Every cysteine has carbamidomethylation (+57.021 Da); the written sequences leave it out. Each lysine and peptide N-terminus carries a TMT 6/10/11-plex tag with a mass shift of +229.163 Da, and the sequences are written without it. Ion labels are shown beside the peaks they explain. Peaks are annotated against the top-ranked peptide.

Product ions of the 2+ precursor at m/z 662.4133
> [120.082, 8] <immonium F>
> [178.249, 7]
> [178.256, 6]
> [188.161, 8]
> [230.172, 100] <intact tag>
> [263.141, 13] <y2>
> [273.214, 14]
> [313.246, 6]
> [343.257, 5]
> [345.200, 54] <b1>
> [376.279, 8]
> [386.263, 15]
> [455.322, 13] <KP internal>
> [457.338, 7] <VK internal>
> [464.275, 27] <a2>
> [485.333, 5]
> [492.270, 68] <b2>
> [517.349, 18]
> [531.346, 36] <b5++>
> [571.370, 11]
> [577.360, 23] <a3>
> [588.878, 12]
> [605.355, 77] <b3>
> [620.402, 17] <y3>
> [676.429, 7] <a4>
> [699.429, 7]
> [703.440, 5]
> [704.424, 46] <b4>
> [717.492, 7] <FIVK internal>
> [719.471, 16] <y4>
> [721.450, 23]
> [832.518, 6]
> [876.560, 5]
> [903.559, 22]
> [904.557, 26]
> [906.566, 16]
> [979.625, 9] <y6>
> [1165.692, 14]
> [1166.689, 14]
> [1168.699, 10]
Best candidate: DFIVKPF - 0.95
Error: +8.8 ppm | Matched intensity: 67% | Organism: Desulfitobacterium hafniense | Order not shown by the fragments: P6-F7

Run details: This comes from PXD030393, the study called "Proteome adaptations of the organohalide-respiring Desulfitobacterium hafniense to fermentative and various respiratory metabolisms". Taxon: Desulfitobacterium hafniense DCB-2. Recorded for this sample: strain: DCB-2; material: cells; extract: OFF-Gel peptide fraction; fraction: 01. Proteolysis was carried out with trypsin. Instrument = Orbitrap Fusion Lumos; fragmentation = HCD.